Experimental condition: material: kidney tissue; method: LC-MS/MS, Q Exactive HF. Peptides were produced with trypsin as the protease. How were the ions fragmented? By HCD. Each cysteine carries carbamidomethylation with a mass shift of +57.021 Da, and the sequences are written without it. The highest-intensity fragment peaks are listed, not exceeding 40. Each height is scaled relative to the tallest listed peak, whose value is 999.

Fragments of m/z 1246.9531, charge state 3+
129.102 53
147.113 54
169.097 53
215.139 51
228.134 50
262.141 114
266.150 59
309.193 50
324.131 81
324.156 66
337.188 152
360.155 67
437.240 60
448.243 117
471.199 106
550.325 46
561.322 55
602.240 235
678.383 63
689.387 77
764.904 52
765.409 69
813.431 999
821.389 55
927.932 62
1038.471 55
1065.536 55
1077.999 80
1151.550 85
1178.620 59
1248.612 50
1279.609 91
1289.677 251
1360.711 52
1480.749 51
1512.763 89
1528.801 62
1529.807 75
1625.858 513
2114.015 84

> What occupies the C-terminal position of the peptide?
K (lysine).

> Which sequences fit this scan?
EGHFMPPELLQSQFETLEPPAAPENFIQISVDK
Confidence: confident
Competing matches: none

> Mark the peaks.
y1-18 129.102 | y1 147.113 | internal-PA 169.097 | internal-TL 215.139 | y2 262.141 | internal-PPA 266.150 | b3 324.131 | internal-PPE 324.156 | internal-PPAA 337.188 | internal-PPEL 437.240 | y4 448.243 | b4 471.199 | internal-PPELL 550.325 | y5 561.322 | b5 602.240 | internal-PPELLQ 678.383 | y6 689.387 | y14^2+ 764.904 | y14^2+ 13C 765.409 | y15^2+ 813.431 | b14^2+ 821.389 | b16-17^2+ 927.932 | b9 1038.471 | b10 1151.550 | b11 1279.609 | y11 1289.677 | y12 1360.711 | y14 1528.801 | y14 13C 1529.807 | y15 1625.858 | b18 2114.015

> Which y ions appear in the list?
y1, y2, y4, y5, y6, y11, y12, y14 and y15.

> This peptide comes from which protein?
Probable gluconokinase (IDNK, Q5T6J7), residues 139 to 171.

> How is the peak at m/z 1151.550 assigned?
mz=1151.550; ion=b10; description=the first 10 residues (EGHFMPPELL), charge 1+

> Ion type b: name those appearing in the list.
b3, b4, b5, b9, b10, b11, b14 and b18.